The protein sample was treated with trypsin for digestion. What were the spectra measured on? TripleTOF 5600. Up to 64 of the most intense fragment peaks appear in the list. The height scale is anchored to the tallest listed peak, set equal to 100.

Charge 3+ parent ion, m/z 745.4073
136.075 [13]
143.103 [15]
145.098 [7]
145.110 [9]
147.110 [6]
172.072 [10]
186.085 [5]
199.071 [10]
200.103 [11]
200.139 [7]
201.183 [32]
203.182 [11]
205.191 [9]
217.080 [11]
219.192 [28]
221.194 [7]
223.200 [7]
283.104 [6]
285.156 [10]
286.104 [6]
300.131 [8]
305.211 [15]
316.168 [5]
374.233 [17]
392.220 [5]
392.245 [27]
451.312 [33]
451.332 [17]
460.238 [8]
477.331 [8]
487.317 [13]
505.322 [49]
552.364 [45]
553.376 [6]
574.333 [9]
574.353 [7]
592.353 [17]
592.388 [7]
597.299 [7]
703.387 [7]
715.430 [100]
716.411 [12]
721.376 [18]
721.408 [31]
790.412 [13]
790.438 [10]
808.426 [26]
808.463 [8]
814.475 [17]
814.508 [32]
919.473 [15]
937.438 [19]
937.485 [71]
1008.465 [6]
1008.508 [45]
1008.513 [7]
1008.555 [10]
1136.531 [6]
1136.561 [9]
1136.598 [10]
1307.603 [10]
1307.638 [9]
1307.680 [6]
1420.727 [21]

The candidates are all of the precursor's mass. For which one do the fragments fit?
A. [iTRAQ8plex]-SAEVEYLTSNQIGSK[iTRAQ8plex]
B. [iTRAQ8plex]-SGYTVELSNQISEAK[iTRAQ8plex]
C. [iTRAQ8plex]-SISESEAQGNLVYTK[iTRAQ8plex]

[iTRAQ8plex]-SISESEAQGNLVYTK[iTRAQ8plex], candidate C.

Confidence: confident, 99%
Peaks accounted for:
  451.312 y1
  552.364 y2
  715.430 y3
  814.508 y4
  392.245 b1
  505.322 b2
  592.353 b3
  721.408 b4
  808.426 b5
  937.485 b6
  1008.513 b7
  1136.561 b8
  1307.638 b10
  1420.727 b11
  487.317 b2-H2O
  574.353 b3-H2O
  703.387 b4-H2O
  790.412 b5-H2O
  919.473 b6-H2O
  477.331 a2
  172.072 internal-GN
  199.071 internal-SE-H2O
  200.103 internal-AQ
  217.080 internal-SE
  285.156 internal-GNL
  300.131 internal-QGN
  136.075 imm. Y
  305.211 intact tag